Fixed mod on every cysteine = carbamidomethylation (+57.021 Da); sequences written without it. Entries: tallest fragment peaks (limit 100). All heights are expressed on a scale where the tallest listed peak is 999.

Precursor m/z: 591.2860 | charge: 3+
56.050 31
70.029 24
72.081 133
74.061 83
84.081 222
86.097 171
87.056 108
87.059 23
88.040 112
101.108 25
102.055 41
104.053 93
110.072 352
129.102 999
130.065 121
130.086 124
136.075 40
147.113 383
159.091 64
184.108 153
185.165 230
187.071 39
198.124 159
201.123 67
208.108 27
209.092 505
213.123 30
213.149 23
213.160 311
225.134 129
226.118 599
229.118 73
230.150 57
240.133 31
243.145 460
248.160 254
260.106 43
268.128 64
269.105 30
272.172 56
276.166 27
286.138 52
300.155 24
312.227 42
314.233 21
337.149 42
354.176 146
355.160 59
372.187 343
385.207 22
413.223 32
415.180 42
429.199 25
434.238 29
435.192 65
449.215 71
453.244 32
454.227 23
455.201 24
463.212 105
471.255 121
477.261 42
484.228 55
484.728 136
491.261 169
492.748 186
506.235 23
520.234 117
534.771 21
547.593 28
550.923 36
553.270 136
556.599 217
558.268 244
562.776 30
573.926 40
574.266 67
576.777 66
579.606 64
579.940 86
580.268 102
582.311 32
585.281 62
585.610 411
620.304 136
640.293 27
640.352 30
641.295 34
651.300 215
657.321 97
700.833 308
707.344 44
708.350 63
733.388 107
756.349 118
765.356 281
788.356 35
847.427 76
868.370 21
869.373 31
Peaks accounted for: y1 147.11, y1++ 74.06, y2 248.16, y3 434.24, y4 491.26, y5 620.30, y6 733.39, y7 847.43, y8++ 492.75, y9++ 558.27, y11++ 651.30, y12++ 700.83, y13++ 765.36, y14+++ 553.27, b2 243.15, b3 372.19, b4 471.26, b6 657.32, b7 788.36, b8++ 463.21, b9++ 520.23, b10++ 576.78, b11++ 641.30, y1-H2O 129.10, y1-NH3 130.09, y2-H2O 230.15, y13-H2O++ 756.35, b2-H2O 225.13, b2-NH3 226.12, b3-H2O 354.18, b3-NH3 355.16, b4-H2O 453.24, b4-NH3 454.23, b6-NH3 640.29, a1 87.06, precursor-H2O+++ 585.28, precursor-NH3+++ 585.61, int. GE 187.07, int. EV-CO 201.12, int. EV 229.12, int. EVG-H2O 268.13, int. MH 269.11, int. EVG 286.14, int. IEG 300.16, int. EVGE 415.18, Imm-V 72.08, Imm-K-NH3 84.08, Imm-L/I 86.10, Imm-K 101.11, Imm-E 102.06, Imm-M 104.05, Imm-H 110.07, Imm-W 159.09
Possible sequences:
  NKEVGEMHNIEGWTK (99%)
Mods: none
Molecular formula: C76H118N22O25S
Theoretical neutral mass: 1770.8359 Da
Mass error: +0.1 ppm
Intensity explained: 71%
Organism: Cryptococcus neoformans
Observed mass: 1770.836 Da
Order not shown by the fragments: G5-E6

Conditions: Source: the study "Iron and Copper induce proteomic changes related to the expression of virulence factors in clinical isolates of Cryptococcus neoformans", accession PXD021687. The sample derives from Cryptococcus neoformans VNI. Cells were broken by bead beating in lysis buffer and the cytoplasmic extract was cleaned on a concentrator gel. Proteins were reduced, alkylated and digested in-gel with trypsin. Label-free nanoLC-MS/MS was run on an EASY-nLC1000 with a Q Exactive HF. Conditions of this sample: strain: clinical isolate 2807 (VNI); material: cytoplasmic protein extract of yeast cells; medium: minimal medium. Protease: trypsin. Source instrument: Q Exactive HF.